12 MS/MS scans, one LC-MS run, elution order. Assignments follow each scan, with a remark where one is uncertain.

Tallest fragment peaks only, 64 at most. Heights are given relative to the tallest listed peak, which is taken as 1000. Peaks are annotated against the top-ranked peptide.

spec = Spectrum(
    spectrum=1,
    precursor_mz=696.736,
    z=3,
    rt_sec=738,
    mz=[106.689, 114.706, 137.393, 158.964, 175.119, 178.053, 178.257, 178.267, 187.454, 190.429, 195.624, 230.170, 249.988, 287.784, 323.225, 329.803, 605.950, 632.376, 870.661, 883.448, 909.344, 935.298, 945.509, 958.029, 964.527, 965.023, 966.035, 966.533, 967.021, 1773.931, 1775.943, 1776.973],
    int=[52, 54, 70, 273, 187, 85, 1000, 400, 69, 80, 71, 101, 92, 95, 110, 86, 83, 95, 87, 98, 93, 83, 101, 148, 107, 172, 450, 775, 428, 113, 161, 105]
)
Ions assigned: -
Peptide: unknown

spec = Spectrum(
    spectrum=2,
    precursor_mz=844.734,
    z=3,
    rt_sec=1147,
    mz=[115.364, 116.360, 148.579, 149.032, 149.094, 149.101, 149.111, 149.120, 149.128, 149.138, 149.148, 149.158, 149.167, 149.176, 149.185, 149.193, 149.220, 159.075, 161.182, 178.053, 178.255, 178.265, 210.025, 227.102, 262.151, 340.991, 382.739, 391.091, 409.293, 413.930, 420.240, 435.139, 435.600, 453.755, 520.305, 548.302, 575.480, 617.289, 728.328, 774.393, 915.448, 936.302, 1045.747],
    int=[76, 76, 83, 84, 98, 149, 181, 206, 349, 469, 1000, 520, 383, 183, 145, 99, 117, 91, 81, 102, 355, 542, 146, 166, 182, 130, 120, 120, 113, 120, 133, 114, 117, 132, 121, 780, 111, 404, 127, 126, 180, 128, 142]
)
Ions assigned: 548.302: b3; 617.289: y5; 262.151: y2; 915.448: y8; 420.240: b1; 728.328: y6-NH3; 774.393: b5; 520.305: a3
Peptide: (+304.21)-DGAPEGQDAENTQAVQPEESR
Confidence: fairly confident
Modifications: a TMTpro tag on the N-terminus; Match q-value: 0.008

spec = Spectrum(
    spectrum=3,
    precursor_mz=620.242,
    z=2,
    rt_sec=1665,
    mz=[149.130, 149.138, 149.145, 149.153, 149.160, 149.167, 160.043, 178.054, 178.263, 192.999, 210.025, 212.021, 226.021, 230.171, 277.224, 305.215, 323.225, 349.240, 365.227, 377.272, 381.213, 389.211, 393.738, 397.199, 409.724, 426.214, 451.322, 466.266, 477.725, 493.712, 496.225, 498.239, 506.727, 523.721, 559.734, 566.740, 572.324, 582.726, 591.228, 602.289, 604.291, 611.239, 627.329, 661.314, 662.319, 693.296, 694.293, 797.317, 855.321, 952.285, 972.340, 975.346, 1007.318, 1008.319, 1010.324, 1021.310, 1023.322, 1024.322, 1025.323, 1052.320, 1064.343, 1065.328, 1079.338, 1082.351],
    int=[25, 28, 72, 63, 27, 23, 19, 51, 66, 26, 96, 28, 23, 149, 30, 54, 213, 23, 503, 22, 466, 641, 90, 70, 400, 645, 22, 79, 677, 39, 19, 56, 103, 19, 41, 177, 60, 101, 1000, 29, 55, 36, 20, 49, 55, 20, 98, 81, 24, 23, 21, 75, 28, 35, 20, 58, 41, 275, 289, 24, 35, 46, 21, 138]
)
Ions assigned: -
Peptide: no peptide assigned

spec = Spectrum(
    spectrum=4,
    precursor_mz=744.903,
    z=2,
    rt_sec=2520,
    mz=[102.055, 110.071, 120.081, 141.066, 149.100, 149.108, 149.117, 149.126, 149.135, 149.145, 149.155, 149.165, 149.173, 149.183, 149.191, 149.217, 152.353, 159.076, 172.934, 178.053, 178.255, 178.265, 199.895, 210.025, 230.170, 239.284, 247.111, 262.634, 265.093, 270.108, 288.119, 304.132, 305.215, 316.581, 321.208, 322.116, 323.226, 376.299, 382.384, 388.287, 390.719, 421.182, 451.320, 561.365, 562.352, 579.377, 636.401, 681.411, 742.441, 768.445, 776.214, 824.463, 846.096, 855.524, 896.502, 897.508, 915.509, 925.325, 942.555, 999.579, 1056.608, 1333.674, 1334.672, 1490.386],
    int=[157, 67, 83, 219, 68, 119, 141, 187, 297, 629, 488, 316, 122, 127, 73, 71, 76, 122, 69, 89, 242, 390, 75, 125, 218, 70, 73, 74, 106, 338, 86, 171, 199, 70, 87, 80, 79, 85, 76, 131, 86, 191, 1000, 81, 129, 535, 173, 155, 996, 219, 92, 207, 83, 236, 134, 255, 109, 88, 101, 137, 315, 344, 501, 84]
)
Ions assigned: -
Peptide: no peptide assigned

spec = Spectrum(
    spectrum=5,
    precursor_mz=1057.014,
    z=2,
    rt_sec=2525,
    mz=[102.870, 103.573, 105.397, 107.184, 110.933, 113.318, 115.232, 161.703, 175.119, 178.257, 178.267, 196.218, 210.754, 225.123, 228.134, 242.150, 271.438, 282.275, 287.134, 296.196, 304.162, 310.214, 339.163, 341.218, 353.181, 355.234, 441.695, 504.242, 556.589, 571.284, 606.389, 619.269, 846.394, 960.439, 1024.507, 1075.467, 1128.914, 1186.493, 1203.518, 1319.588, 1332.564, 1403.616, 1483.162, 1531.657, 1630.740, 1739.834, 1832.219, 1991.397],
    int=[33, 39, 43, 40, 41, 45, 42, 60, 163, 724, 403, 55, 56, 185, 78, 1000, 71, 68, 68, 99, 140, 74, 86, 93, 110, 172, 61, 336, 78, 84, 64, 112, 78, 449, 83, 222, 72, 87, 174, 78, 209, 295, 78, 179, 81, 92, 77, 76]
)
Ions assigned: 960.439: y6; 1403.616: y10; 1075.467: y7; 1203.518: y8; 175.119: y1; 341.218: internal GGLL; 1186.493: y8-NH3; 1630.740: y13; 228.134: internal GGL; 310.214: internal VLP
Peptide: (+42.01)-MVLPGGLLSQDLWYC(+57.02)YR
Confidence: leaning

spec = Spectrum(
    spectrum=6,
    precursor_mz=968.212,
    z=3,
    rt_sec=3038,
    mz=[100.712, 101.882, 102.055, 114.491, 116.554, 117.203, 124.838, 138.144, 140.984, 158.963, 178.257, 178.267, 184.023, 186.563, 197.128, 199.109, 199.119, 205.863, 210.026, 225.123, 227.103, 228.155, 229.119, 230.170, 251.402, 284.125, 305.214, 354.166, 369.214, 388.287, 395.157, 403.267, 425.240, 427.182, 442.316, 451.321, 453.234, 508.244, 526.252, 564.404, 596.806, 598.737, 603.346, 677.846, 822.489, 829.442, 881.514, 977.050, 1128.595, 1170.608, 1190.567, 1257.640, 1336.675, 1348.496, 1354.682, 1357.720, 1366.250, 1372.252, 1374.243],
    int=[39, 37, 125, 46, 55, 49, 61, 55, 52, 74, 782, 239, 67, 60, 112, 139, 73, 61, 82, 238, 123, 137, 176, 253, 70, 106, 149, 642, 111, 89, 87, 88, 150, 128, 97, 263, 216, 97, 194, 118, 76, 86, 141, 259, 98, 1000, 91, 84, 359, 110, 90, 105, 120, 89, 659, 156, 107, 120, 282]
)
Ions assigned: -
Peptide: none found

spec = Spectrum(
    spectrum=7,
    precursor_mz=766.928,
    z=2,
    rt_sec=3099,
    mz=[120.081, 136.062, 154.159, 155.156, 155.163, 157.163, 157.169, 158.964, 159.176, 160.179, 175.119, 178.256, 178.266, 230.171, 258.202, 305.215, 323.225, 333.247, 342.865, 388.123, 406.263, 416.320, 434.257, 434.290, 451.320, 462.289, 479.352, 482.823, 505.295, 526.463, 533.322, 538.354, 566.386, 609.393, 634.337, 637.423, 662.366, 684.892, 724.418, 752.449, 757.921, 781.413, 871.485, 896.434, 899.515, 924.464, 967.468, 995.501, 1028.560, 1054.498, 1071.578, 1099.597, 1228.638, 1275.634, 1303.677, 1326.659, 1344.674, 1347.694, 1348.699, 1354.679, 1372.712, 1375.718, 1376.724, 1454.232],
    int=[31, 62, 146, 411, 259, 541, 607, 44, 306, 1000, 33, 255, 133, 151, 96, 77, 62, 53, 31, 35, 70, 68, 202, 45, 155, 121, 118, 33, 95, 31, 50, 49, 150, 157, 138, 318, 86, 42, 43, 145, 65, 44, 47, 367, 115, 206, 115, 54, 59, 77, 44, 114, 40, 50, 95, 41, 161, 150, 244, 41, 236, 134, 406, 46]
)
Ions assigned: -
Peptide: not identified

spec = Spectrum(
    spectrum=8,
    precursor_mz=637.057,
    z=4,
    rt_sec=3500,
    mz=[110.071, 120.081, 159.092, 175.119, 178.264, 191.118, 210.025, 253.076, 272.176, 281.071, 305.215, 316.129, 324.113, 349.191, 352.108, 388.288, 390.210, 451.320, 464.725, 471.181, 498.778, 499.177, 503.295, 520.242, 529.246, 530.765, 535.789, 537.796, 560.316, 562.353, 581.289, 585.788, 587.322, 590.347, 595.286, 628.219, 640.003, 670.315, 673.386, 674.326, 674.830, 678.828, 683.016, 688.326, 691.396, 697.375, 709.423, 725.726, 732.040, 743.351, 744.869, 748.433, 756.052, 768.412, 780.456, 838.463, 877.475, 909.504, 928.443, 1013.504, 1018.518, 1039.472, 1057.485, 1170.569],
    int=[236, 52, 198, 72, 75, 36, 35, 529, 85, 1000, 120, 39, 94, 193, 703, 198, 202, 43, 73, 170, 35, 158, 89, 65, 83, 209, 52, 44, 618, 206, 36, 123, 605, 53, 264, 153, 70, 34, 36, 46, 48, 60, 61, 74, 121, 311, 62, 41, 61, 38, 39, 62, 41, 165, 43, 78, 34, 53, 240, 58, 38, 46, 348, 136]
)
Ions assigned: -
Peptide: no peptide assigned

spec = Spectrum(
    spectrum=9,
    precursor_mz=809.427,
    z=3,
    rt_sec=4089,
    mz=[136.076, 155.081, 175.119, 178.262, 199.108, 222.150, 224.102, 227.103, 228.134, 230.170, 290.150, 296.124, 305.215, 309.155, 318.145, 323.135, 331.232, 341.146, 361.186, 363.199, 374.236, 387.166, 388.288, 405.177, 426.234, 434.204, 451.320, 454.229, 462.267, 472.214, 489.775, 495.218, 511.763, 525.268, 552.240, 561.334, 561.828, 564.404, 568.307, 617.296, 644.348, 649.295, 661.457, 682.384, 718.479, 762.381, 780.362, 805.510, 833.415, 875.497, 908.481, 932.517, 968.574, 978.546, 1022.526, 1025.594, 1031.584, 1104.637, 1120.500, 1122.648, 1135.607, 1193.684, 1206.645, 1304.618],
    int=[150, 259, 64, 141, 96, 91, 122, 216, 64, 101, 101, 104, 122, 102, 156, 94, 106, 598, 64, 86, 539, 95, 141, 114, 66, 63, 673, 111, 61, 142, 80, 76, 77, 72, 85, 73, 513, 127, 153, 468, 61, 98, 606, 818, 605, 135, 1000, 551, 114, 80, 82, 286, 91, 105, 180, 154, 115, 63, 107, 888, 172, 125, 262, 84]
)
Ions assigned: 1122.648: y9; 561.828: y9^2; 1025.594: y8; 136.076: Imm-Y; 1193.684: y10; 175.119: y1; 1104.637: y9-H2O
Peptide: (+304.21)-NLM(+15.99)DFYEAPPLLIEERR
Confidence: doubtful

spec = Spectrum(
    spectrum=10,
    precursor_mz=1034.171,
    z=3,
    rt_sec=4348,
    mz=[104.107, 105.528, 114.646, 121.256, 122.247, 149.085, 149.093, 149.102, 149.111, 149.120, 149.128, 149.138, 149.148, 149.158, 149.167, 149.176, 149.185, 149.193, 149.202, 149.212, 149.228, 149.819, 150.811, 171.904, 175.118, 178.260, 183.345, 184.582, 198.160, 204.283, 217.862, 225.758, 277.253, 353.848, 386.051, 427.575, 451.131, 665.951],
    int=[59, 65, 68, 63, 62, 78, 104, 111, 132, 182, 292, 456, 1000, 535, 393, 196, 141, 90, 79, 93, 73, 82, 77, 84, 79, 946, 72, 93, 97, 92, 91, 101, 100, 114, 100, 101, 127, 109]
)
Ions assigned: -
Peptide: unidentified

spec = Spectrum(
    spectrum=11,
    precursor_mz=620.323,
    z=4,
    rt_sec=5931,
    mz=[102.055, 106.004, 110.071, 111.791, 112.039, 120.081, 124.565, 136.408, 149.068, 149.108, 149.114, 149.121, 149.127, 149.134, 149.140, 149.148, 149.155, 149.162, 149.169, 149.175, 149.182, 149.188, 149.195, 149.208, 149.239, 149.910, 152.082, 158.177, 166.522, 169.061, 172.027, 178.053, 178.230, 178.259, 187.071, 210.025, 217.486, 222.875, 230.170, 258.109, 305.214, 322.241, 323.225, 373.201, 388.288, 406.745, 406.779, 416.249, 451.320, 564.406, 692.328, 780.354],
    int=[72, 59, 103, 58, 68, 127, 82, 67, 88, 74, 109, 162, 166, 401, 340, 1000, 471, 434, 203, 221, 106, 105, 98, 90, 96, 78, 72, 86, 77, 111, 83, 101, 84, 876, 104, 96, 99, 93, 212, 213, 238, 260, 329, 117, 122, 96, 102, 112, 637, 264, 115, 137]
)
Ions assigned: -
Peptide: unidentified

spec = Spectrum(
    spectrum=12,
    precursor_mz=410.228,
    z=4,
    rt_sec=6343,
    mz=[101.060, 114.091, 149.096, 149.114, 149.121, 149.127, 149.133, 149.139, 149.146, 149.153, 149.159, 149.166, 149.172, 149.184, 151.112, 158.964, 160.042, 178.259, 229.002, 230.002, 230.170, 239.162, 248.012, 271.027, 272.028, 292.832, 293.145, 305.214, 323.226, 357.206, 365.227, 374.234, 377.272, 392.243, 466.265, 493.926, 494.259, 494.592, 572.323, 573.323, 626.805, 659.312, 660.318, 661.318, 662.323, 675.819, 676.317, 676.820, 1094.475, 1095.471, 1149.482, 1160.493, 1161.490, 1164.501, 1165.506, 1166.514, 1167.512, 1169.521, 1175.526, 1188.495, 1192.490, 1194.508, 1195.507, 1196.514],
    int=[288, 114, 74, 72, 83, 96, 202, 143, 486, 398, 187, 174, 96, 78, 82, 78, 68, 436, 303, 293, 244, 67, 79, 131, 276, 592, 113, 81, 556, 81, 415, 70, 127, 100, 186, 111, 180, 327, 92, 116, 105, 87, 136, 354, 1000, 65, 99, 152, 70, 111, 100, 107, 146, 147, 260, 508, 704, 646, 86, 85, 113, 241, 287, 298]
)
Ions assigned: -
Peptide: no confident match

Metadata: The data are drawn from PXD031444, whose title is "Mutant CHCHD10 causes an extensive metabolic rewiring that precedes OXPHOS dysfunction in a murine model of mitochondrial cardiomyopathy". The sample was prepared from Mus musculus. Sample conditions: material: heart. Digest: trypsin. Acquisition: HCD on Orbitrap Fusion Lumos.